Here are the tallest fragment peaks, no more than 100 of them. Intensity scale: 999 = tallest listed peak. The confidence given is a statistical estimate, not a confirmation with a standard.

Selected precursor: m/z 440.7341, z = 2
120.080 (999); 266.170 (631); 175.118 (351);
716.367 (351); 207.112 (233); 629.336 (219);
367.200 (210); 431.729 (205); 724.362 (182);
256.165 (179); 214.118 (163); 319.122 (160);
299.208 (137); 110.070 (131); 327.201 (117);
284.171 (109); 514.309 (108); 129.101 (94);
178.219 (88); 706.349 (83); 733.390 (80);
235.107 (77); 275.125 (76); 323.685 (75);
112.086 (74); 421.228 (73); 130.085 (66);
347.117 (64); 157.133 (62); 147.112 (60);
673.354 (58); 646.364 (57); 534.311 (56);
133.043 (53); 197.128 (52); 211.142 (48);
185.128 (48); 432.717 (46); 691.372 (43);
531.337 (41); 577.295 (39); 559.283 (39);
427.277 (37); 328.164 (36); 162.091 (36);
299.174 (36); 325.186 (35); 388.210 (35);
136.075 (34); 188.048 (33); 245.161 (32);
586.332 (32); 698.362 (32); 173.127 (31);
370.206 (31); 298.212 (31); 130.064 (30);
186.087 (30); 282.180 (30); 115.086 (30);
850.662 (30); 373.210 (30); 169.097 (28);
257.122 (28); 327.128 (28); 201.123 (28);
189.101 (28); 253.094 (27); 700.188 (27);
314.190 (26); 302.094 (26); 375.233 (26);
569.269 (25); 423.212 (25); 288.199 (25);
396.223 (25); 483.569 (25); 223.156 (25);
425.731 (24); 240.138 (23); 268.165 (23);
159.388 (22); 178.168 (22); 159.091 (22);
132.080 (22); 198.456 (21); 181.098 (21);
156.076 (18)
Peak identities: imm R-NH3 at 112.086, imm F at 120.080, internal SL-CO at 173.127, y1 at 175.118, internal SL at 201.123, a2 at 207.112, b2 at 235.107, y4(2+) at 266.170, y2 at 288.199, y5(2+) at 323.685, y6(2+) at 367.200, y3 at 375.233, parent-H2O(2+) at 431.729, y4-NH3 at 514.309, y4 at 531.337, y5-NH3 at 629.336, y5 at 646.364, b6 at 706.349, y6-NH3 at 716.367, y6 at 733.390
Rank 1: FSDRSLR (firm)
Modifications: none
Molecular formula: C37H61N13O12
Explained intensity: 53%
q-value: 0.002
Species: Homo sapiens
Residues whose order the peaks leave open: none

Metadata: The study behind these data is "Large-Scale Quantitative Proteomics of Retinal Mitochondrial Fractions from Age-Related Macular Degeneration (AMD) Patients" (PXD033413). Sample species: Homo sapiens. The sample was digested using trypsin. Spectra from Orbitrap Fusion Lumos.